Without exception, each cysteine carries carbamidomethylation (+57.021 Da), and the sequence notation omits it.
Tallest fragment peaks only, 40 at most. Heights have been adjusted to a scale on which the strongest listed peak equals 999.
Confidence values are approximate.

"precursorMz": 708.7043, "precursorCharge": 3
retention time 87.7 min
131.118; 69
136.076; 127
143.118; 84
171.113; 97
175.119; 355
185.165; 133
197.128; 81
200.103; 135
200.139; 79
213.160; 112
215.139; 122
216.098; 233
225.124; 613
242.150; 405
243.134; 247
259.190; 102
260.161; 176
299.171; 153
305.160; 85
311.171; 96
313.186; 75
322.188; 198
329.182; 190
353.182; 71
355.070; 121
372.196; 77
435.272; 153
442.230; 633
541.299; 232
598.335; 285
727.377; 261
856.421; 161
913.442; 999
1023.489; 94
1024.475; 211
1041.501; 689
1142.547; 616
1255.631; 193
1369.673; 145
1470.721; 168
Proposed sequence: [Acetyl]-SLQAVITNLTQGEEYLFR
Reliability: 99%
Other candidates: none
Modified residues: acetylation on the N-terminus | Calculated monoisotopic mass: 2123.0899 Da | Precursor mass error: +0.6 ppm | Intensity explained: 92% | Bonds covered: 15 of 17 | Source protein: Titin (TTN, Q8WZ42) | Protein positions: 24112-24129 | Observed mass: 2123.091 Da
Annotation:
- 136.08: Y immonium
- 143.12: int(AV-CO)
- 171.11: int(AV)
- 175.12: y1
- 185.17: int(VI-CO)
- 200.10: int(QA)
- 213.16: int(VI)
- 215.14: a2
- 216.10: int(TN)
- 225.12: b2-H2O
- 242.15: int(LQ)
- 243.13: b2
- 299.17: int(QAV)
- 305.16: y2-NH3
- 311.17: int(ITN-H2O)
- 313.19: int(LQA)
- 322.19: y2
- 329.18: int(ITN)
- 353.18: b3-H2O
- 435.27: y3
- 442.23: b4
- 541.30: b5
- 598.34: y4
- 727.38: y5
- 856.42: y6
- 913.44: y7
- 1023.49: y8-H2O
- 1024.48: y8-NH3
- 1041.50: y8
- 1142.55: y9
- 1255.63: y10
- 1369.67: y11
- 1470.72: y12

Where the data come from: The sample derives from Homo sapiens. Sample conditions: clinical group: histologically normal; time: fetal; material: heart; extract: SDS-PAGE gel protein fractionation; method: gel fractionation, LTQ Orbitrap Velos; fraction: 03. The sample was digested using trypsin. The spectra were recorded with HCD fragmentation.